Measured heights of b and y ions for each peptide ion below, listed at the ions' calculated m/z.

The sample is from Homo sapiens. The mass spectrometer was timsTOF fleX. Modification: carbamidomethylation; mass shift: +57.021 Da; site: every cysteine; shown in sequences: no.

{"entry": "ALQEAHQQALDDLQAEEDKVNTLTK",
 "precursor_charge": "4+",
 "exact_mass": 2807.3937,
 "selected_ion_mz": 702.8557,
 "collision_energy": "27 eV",
 "peak_list": [[313.187, 3660, "b3"], [442.230, 4119, "b4"], [453.725, 4119, "b8++"], [489.244, 5815, "b9++"], [545.786, 7188, "b10++"], [588.809, 5557, "y10++"], [603.299, 5361, "b11++"], [660.813, 6011, "b12++"], [675.404, 4248, "y6"], [688.357, 10000, "y12++"], [717.355, 3333, "b13++"], [744.899, 6274, "y13++"], [778.384, 3987, "b7"], [781.384, 5884, "b14++"], [802.412, 5557, "y14++"], [859.926, 7715, "y15++"], [906.443, 3398, "b8"], [916.468, 5752, "y16++"], [918.525, 1765, "y8"], [951.986, 4641, "y17++"], [977.480, 4119, "b9"], [1047.568, 3726, "y9"], [1090.564, 4248, "b10"], [1247.648, 2418, "y11"]]}

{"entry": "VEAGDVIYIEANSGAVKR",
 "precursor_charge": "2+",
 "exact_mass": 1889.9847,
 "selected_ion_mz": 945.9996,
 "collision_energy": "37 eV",
 "peak_list": [[472.204, 10000, "b5"], [571.272, 7144, "b6"], [802.453, 9365, "y8"], [847.420, 8569, "b8"], [931.496, 7778, "y9"], [960.504, 8413, "b9"], [1044.580, 5557, "y10"], [1207.643, 7778, "y11"], [1320.727, 9521, "y12"]]}

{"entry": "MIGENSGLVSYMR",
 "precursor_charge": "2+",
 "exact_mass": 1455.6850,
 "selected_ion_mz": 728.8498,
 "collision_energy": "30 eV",
 "peak_list": [[302.153, 5557, "b3"], [545.239, 7334, "b5"], [556.255, 7002, "y4"], [632.271, 8999, "b6"], [655.323, 8555, "y5"], [768.407, 2444, "y6"], [802.376, 2333, "b8"], [825.429, 8223, "y7"], [901.445, 10000, "b9"], [912.461, 5669, "y8"], [1026.504, 5669, "y9"], [1155.546, 5000, "y10"], [1212.568, 5225, "y11"], [1325.652, 3445, "y12"]]}

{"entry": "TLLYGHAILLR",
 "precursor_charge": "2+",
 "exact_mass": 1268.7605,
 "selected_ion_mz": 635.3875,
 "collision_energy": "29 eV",
 "peak_list": [[215.139, 7344, "b2"], [288.203, 7524, "y2"], [328.223, 797, "b3"], [514.371, 5308, "y4"], [548.308, 1681, "b5"], [585.408, 7876, "y5"], [685.367, 10000, "b6"], [722.467, 6816, "y6"], [779.489, 4690, "y7"], [942.552, 7344, "y8"], [1055.636, 4690, "y9"]]}